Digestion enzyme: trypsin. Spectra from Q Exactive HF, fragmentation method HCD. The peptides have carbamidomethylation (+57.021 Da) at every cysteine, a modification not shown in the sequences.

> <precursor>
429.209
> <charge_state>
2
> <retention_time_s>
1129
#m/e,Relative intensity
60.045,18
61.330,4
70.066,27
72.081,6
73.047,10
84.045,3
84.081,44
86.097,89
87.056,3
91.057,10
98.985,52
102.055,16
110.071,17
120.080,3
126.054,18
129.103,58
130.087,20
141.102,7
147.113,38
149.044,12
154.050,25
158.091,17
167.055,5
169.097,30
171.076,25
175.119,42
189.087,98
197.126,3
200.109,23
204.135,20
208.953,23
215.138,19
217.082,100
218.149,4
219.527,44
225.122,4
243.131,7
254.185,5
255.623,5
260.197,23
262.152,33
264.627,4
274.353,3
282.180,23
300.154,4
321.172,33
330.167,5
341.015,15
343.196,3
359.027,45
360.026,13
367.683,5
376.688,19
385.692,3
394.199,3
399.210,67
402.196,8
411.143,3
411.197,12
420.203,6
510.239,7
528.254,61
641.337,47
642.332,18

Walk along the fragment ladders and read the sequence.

Precursor: m/z 429.209; charge: 2+; neutral mass: 856.403 Da.

Beginning at water plus a proton (19.018), read the y ions from the C-terminus:
y1 175.119: +156.101 = R
y2 262.152: +87.033 = S
y3 399.210: +137.058 = H
y4 528.254: +129.044 = E
y5 641.337: +113.083 = L/I
From: last y ion; to: whole peptide (MH+); difference: 216.07 = a gap (could be D + T, or E + S, in either order)

Reading the b ions from the N-terminus, with a proton (1.007) as the start:
b2 217.082: +216.075 = a gap (could be D + T, or E + S, in either order)
b3 330.167: +113.085 = L/I

From these steps alone: <216.075>LEHSR. L = Leu or Ile.

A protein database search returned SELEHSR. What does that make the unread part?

216.075 Da is SE, whose residues add up to 216.075.
Peptide mass: 856.404 Da (calculated).

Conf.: very high
Assigned peaks:
217.082  b2
189.087  a2
86.097  immonium L/I
399.210  y3
528.254  y4
641.337  y5
175.119  y1
262.152  y2
321.172  y5++
376.688  y6-H2O++
60.045  a1
110.071  immonium H
158.091  y1-NH3
102.055  immonium E
510.239  y4-H2O
420.203  precursor-H2O++
255.623  y4-H2O++
330.167  b3
264.627  y4++
385.692  y6++
84.045  immonium E-H2O